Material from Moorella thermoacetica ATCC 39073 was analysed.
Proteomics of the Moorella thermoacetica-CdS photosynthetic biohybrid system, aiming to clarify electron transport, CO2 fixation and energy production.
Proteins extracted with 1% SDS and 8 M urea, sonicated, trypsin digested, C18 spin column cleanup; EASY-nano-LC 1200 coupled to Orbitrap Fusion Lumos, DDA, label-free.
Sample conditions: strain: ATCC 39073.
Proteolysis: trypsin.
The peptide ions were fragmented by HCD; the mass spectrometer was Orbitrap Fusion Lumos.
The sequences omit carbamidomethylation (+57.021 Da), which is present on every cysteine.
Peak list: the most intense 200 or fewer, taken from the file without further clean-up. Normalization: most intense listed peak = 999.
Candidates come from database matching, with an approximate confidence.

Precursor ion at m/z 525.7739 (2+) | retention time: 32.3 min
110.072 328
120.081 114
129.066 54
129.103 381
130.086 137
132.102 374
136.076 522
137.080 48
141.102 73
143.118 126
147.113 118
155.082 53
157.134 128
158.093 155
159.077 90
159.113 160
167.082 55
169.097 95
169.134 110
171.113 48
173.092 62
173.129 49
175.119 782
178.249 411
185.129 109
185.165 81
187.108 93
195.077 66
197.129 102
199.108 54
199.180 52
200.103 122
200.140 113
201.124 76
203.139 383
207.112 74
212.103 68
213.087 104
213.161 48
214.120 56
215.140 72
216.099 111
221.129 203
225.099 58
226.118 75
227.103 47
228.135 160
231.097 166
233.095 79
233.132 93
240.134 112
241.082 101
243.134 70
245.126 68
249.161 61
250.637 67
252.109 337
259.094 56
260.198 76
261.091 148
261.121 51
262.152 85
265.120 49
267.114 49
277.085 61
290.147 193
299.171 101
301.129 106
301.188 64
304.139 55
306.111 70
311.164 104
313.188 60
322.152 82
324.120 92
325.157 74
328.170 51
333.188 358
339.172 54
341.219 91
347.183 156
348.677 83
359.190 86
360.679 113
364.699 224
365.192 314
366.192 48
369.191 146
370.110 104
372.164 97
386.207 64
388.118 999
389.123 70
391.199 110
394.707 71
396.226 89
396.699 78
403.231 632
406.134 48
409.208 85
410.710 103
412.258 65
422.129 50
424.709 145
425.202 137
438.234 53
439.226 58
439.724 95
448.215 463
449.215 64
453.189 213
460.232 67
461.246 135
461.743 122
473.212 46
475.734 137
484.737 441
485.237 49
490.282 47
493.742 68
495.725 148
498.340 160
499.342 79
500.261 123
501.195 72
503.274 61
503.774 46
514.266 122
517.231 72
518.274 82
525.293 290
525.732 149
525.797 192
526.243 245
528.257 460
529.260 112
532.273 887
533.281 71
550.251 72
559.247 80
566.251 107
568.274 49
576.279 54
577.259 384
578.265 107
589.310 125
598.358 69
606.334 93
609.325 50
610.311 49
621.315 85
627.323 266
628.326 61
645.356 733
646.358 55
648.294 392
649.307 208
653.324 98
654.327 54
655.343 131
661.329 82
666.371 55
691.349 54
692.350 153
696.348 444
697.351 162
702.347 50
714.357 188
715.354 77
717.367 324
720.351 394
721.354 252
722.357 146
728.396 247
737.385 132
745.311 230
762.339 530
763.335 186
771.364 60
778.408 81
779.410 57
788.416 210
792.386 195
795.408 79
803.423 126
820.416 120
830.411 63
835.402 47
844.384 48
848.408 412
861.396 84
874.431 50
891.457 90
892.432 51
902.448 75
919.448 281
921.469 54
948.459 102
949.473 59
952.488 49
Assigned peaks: {"132.102": "y1", "203.139": "y2", "598.358": "y6", "453.189": "b4", "550.251": "b5", "649.307": "b6", "325.157": "b6^2", "720.351": "b7", "360.679": "b7^2", "848.408": "b8", "424.709": "b8^2", "919.448": "b9", "460.232": "b9^2", "185.129": "y2-H2O", "313.188": "y3-H2O", "702.347": "b7-H2O", "621.315": "a6", "820.416": "a8", "891.457": "a9", "110.072": "immonium H", "721.354": "b7+i", "722.357": "b7+2i"}
Proposed peptide: MPSHPVAQAL, probability 55%; or other, probability 45%
Neutral mass: 1049.533 Da